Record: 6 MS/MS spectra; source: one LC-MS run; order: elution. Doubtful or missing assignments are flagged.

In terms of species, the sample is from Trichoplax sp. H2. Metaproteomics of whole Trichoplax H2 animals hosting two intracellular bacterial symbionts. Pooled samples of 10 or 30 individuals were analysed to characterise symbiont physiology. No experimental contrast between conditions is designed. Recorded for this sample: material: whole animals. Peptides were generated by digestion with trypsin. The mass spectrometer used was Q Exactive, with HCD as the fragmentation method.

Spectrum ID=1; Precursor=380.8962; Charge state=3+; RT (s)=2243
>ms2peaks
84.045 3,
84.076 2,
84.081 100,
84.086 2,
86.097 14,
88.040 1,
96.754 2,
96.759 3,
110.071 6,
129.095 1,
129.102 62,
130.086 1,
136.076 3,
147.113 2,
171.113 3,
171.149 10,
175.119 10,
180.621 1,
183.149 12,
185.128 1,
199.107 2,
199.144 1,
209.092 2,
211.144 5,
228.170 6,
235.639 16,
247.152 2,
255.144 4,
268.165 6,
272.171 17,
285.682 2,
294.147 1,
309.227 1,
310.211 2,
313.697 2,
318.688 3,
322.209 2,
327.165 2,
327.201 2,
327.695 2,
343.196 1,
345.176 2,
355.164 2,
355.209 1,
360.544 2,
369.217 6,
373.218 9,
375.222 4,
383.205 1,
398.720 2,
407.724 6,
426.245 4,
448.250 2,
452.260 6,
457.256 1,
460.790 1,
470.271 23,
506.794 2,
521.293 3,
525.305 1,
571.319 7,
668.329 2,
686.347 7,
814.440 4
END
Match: KVVKDTPTPR
How sure: 0.99
Molecular formula: C50H89N15O15
Calculated mass: 1139.6663 Da
Cleavages seen: 9 of 9
Protein: LEM-like domain-containing protein (TRIADDRAFT_52400, B3RIA0)
Fragment matches:
| m/z | ion |
|---|---|
| 175.119 | y1 |
| 272.171 | y2 |
| 373.218 | y3 |
| 470.271 | y4 |
| 235.639 | y4++ |
| 571.319 | y5 |
| 686.347 | y6 |
| 814.440 | y7 |
| 407.724 | y7++ |
| 457.256 | y8++ |
| 506.794 | y9++ |
| 228.170 | b2 |
| 285.682 | b5++ |
| 255.144 | y2-NH3 |
| 355.209 | y3-H2O |
| 452.260 | y4-H2O |
| 668.329 | y6-H2O |
| 398.720 | y7-H2O++ |
| 448.250 | y8-H2O++ |
| 211.144 | b2-NH3 |
| 309.227 | b3-H2O |
| 310.211 | b3-NH3 |
| 327.201 | b6-H2O++ |
| 327.695 | b6-NH3++ |
| 375.222 | precursor-NH3+++ |
| 327.165 | internal KDT-H2O |
| 343.196 | internal VKD |
| 345.176 | internal KDT |
| 84.081 | K-NH3 immonium |
| 88.040 | D immonium |

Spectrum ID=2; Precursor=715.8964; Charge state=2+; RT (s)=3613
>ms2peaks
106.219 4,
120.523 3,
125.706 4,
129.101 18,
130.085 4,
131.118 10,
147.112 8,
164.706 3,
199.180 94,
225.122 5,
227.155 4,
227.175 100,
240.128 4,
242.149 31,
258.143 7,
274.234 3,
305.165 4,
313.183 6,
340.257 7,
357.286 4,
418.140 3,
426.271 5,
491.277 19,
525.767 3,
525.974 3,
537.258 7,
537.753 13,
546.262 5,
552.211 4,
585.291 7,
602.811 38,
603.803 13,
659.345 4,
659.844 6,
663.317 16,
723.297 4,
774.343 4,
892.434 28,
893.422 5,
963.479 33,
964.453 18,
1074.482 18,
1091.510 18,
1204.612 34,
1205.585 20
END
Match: IILQATQGDSKEK
How sure: 0.99
Molecular formula: C61H107N17O22
Calculated mass: 1429.7777 Da
Cleavages seen: 7 of 12
Protein: Apoptosis inhibitor 5 (TRIADDRAFT_62351, B3SDJ2)
Fragment matches:
| m/z | ion |
|---|---|
| 147.112 | y1 |
| 491.277 | y4 |
| 892.434 | y8 |
| 963.479 | y9 |
| 546.262 | y10++ |
| 1204.612 | y11 |
| 602.811 | y11++ |
| 659.345 | y12++ |
| 227.175 | b2 |
| 340.257 | b3 |
| 129.101 | y1-H2O |
| 130.085 | y1-NH3 |
| 258.143 | y2-H2O |
| 537.258 | y10-H2O++ |
| 537.753 | y10-NH3++ |
| 199.180 | a2 |
| 242.149 | internal LQ |
| 313.183 | internal LQA |
| 426.271 | internal ILQA |
| 659.844 | y12++ isotope |

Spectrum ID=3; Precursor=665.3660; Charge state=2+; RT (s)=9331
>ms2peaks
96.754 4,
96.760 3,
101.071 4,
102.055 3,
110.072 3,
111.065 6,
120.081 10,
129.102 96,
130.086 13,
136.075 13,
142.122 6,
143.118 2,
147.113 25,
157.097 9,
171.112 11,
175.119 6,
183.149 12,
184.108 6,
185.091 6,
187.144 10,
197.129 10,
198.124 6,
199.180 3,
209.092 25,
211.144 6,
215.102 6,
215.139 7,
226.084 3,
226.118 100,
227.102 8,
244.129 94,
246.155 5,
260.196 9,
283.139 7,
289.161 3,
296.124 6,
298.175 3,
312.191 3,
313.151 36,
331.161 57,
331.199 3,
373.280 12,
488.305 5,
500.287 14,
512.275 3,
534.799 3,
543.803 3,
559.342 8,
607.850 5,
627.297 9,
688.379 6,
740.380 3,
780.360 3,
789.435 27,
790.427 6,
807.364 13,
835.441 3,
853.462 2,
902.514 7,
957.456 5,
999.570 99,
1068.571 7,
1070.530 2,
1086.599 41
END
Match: DKSPITEADLLK
How sure: 0.99
Molecular formula: C58H100N14O21
Calculated mass: 1328.7187 Da
Cleavages seen: 11 of 11
Protein: Lipoxygenase domain-containing protein (TRIADDRAFT_63720, B3RR87)
Fragment matches:
| m/z | ion |
|---|---|
| 147.113 | y1 |
| 260.196 | y2 |
| 373.280 | y3 |
| 488.305 | y4 |
| 559.342 | y5 |
| 688.379 | y6 |
| 789.435 | y7 |
| 902.514 | y8 |
| 999.570 | y9 |
| 500.287 | y9++ |
| 1086.599 | y10 |
| 543.803 | y10++ |
| 607.850 | y11++ |
| 244.129 | b2 |
| 331.161 | b3 |
| 957.456 | b9 |
| 1070.530 | b10 |
| 129.102 | y1-H2O |
| 130.086 | y1-NH3 |
| 534.799 | y10-H2O++ |
| 226.118 | b2-H2O |
| 227.102 | b2-NH3 |
| 313.151 | b3-H2O |
| 157.097 | internal SP-CO |
| 183.149 | internal PI-CO |
| 185.091 | internal SP |
| 187.144 | internal IT-CO |
| 197.129 | internal IT-H2O |
| 211.144 | internal PI |
| 215.139 | internal IT |
| 298.175 | internal SPI |
| 312.191 | internal PIT |
| 627.297 | internal PITEAD |
| 102.055 | E immonium |

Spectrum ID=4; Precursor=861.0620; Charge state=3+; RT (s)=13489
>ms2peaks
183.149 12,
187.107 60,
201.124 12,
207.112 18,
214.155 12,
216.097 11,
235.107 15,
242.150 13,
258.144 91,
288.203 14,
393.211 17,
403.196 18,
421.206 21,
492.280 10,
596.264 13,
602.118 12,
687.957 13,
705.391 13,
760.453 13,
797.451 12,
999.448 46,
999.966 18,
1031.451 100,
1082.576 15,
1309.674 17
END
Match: SVAYVPISGWHGDNMIEESTNM(+15.99)K
How sure: 0.45
Runners-up: SVAYVPISGWHGDNM(+15.99)IEESTNMK (0.15)
Too few site-determining ions to place the modification firmly.
Fragment matches (first sequence):
| m/z | ion |
|---|---|
| 596.264 | y5 |
| 1031.451 | y18++ |
| 187.107 | b2 |
| 258.144 | b3 |
| 421.206 | b4 |
| 999.448 | y18-CH4SO++ |
| 403.196 | b4-H2O |
| 393.211 | a4 |
| 201.124 | internal IS |
| 207.112 | internal AY-CO |
| 216.097 | internal TN |
| 235.107 | internal AY |

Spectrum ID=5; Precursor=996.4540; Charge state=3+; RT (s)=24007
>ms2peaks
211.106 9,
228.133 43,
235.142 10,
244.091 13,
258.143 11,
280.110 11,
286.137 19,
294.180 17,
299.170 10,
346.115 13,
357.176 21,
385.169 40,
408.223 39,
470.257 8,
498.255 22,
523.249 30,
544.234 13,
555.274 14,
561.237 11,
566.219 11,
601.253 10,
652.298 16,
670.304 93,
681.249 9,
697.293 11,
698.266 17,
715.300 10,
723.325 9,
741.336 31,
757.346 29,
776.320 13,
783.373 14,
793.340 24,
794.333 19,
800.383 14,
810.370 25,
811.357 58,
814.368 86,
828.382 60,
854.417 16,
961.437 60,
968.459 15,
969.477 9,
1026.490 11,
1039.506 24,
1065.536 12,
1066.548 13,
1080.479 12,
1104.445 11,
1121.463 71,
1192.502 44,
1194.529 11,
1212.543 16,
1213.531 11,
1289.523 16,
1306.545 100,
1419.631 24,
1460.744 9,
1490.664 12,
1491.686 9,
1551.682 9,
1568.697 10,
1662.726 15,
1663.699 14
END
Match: NLSNDGGGLPTGELGDAINAC(+57.02)FGSFDNFK
How sure: 0.99
Molecular formula: C128H191N35O46S
Calculated mass: 2986.3403 Da
Cleavages seen: 18 of 28
Protein: Superoxide dismutase (TRIADDRAFT_21084, B3RPN1)
Fragment matches:
| m/z | ion |
|---|---|
| 294.180 | y2 |
| 408.223 | y3 |
| 523.249 | y4 |
| 757.346 | y6 |
| 814.368 | y7 |
| 961.437 | y8 |
| 1121.463 | y9 |
| 561.237 | y9++ |
| 1192.502 | y10 |
| 1306.545 | y11 |
| 1419.631 | y12 |
| 1490.664 | y13 |
| 1662.726 | y15 |
| 1080.479 | y20++ |
| 228.133 | b2 |
| 544.234 | b5 |
| 601.253 | b6 |
| 715.300 | b8 |
| 828.382 | b9 |
| 1212.543 | b13 |
| 1568.697 | b17 |
| 1104.445 | y9-NH3 |
| 1289.523 | y11-NH3 |
| 211.106 | b2-NH3 |
| 697.293 | b8-H2O |
| 698.266 | b8-NH3 |
| 810.370 | b9-H2O |
| 811.357 | b9-NH3 |
| 1194.529 | b13-H2O |
| 1551.682 | b17-NH3 |
| 800.383 | a9 |
| 244.091 | internal GDA |
| 286.137 | internal LGD |
| 299.170 | internal AIN |
| 346.115 | internal NAC(+57.02) |
| 357.176 | internal GELG |
| 385.169 | internal PTGE |
| 498.255 | internal PTGEL |
| 555.274 | internal PTGELG |

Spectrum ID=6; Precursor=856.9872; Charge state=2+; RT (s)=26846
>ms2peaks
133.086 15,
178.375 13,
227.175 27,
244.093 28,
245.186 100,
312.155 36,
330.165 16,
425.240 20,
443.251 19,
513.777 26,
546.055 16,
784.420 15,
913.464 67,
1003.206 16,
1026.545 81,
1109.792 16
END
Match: DQGGSLLLEIIESILL
How sure: 0.90
Molecular formula: C77H133N17O26
Calculated mass: 1711.9608 Da
Cleavages seen: 5 of 15
Protein: MPN domain-containing protein (TRIADDRAFT_54406, B3RRY1)
Fragment matches:
| m/z | ion |
|---|---|
| 245.186 | y2 |
| 244.093 | b2 |
| 784.420 | b8 |
| 913.464 | b9 |
| 1026.545 | b10 |
| 227.175 | y2-H2O |
| 312.155 | internal IES-H2O |
| 330.165 | internal IES |
| 443.251 | internal IIES |